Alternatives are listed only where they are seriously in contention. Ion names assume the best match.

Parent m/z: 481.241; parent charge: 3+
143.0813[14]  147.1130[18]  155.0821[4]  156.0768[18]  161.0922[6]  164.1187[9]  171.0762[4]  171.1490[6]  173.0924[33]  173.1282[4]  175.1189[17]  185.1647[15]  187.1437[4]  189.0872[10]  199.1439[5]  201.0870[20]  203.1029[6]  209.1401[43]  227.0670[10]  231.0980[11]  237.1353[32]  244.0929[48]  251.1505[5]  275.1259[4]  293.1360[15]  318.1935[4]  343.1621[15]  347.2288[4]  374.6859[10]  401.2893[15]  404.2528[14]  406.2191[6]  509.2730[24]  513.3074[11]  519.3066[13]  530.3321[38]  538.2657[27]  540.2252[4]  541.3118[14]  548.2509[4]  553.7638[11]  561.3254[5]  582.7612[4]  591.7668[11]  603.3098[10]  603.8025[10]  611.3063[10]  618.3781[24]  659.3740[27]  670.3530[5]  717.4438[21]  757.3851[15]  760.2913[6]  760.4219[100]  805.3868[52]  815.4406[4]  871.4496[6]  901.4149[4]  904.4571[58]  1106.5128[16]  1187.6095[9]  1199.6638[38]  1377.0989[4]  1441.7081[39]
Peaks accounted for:
147.1130 y1
347.2288 y3
404.2528 y4
541.3118 y5
670.3530 y6
757.3851 y7
904.4571 y8
1106.5128 y10
553.7638 y10²⁺
237.1353 b2
538.2657 b5
901.4149 b8
548.2509 b10²⁺
591.7668 b11²⁺
318.1935 b3-H2O
582.7612 b11-H2O²⁺
209.1401 a2
1441.7081 prec
Best match: HVVSDFSEHGSLK
Posterior probability: 99%
Modifications: none
Molecular formula: C63H96N18O21
Backbone bonds with an ion: 10 of 12
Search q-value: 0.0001
Protein match: Delta-1-pyrroline-5-carboxylate synthase (ALDH18A1, P54886)
Protein positions: 769-781
Taxon: Homo sapiens
Precursor neutral mass: 1440.701 Da
Cleavage: one end was not made by the enzyme

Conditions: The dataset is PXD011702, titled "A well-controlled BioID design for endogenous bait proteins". Sample species: Homo sapiens. The sample: strain: HCT116; material: cells; treatment: doxorubicin and biotin; dose: doxorubicin 1 µM; biotin 50 µM; time: 24 h; medium: McCoy's 5A with dialyzed FBS; extract: streptavidin enrichment of biotinylated proteins. Protease: trypsin. The mass spectrometer was Q Exactive. Fragment peaks have been charge-reduced to 1+ wherever their charge could be determined.